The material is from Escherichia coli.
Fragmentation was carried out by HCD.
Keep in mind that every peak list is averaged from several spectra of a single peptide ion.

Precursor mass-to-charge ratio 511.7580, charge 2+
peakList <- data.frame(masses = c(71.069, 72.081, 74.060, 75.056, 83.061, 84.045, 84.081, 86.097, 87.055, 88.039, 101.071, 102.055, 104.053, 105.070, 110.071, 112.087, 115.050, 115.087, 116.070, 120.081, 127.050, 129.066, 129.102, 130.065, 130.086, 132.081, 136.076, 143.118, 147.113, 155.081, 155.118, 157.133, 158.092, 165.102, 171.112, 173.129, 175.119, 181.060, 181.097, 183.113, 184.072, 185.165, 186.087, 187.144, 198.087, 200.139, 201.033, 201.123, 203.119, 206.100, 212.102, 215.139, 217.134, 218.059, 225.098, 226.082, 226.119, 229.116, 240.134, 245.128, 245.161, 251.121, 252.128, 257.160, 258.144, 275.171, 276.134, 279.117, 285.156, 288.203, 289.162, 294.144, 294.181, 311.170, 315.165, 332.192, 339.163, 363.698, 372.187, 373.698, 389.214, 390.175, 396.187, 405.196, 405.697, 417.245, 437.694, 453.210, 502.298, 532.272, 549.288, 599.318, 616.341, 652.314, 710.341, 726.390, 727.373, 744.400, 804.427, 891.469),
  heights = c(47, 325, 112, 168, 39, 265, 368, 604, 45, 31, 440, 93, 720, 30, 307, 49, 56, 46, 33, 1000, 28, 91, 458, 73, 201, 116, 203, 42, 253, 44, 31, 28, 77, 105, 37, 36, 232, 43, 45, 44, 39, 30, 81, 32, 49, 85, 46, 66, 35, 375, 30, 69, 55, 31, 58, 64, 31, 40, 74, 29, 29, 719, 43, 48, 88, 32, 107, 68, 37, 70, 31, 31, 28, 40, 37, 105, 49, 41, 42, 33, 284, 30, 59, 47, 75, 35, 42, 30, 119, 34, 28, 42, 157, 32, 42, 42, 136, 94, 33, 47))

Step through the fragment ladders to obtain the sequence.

The precursor, m/z 511.7580 with charge state 2+, has neutral mass 1021.501 Da.

The y ions, taken from the C-terminus, build up from water plus a proton (19.018):
y1 147.113: +128.095 = K
y2 275.171: +128.058 = Q
y3 332.192: +57.021 = G
y4 389.214: +57.022 = G
y5 502.298: +113.084 = L/I
y6 616.341: +114.043 = N
y7 744.400: +128.059 = Q
y8 891.469: +147.069 = F
The whole peptide (MH+) lies 131.04 above the last y ion, matching M

The spectrum matches MFQNLGGQK, whose calculated mass is 1021.502 Da. Caveat: nothing in these steps tells L from I.

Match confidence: very high
Fragment assignments:
84.045,Imm-Q-NH3
84.081,Imm-K-NH3
86.097,Imm-L/I
87.055,Imm-N
101.071,Imm-Q
104.053,Imm-M
115.050,internal GG
120.081,Imm-F
129.102,y(1)-H2O
130.086,y(1)-NH3
143.118,internal LG-CO
147.113,y(1)
158.092,internal GQ-CO
171.112,internal LG
186.087,internal GQ
251.121,a(2)
252.128,a(2) M+1
257.160,y(2)-H2O
258.144,y(2)-NH3
275.171,y(2)
276.134,internal FQ
279.117,b(2)
285.156,internal NLG
315.165,y(3)-NH3
332.192,y(3)
372.187,y(4)-NH3
389.214,y(4)
390.175,internal FQN
502.298,y(5)
599.318,y(6)-NH3
616.341,y(6)
727.373,y(7)-NH3
744.400,y(7)
891.469,y(8)